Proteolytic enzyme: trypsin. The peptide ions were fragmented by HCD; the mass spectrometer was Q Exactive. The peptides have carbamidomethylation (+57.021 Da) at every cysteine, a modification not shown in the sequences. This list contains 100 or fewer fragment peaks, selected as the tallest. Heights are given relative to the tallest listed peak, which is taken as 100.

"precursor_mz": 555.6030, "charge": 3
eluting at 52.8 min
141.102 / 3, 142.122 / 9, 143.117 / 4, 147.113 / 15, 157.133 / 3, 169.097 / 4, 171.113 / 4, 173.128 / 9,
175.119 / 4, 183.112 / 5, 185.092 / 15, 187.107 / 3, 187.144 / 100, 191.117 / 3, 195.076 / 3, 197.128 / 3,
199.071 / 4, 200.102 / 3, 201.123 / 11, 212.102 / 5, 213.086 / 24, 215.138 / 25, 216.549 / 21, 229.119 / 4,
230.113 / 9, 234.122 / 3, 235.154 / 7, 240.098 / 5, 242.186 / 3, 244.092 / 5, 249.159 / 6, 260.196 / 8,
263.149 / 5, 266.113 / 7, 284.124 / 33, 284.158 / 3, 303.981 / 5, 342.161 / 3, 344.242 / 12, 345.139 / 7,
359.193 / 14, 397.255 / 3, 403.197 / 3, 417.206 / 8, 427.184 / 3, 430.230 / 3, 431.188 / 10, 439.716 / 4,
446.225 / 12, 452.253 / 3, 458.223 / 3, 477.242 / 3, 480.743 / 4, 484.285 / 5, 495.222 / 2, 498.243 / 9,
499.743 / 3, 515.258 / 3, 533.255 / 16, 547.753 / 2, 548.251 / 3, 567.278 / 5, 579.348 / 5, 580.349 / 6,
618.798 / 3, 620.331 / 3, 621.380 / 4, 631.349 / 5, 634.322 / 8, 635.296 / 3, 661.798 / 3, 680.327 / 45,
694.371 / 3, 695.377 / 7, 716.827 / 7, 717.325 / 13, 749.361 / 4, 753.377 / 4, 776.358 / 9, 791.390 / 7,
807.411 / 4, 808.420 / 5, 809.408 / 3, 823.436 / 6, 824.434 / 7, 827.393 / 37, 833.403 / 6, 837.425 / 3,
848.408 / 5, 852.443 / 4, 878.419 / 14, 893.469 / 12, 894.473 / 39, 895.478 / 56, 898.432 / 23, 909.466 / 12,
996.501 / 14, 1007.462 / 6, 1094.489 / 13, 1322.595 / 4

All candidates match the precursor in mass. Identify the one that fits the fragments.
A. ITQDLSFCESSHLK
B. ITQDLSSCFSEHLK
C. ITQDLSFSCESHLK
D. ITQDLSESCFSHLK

D, which is ITQDLSESCFSHLK.

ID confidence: confident, 99%
Fragment assignments: {"y1": 147.113, "a2": 187.144, "b2-H2O": 197.128, "b2": 215.138, "y2-H2O": 242.186, "y2": 260.196, "int TQD": 345.139, "y3": 397.255, "y7 2+": 439.716, "b4": 458.223, "y4": 484.285, "y8-H2O 2+": 495.222, "y9 2+": 547.753, "y9 2+ M+1": 548.251, "y5": 631.349, "y11 2+": 661.798, "y12-H2O 2+": 716.827, "y12-NH3 2+": 717.325, "y13 2+": 776.358, "y6": 791.390, "y7": 878.419, "y8": 1007.462, "y9": 1094.489, "y11": 1322.595}
Probably co-isolated: ISTQLDFASK/2 at m/z 555.30, with b2 201.123, b4 430.230, y5 567.278, y7 808.420, y8 909.466, y9 996.501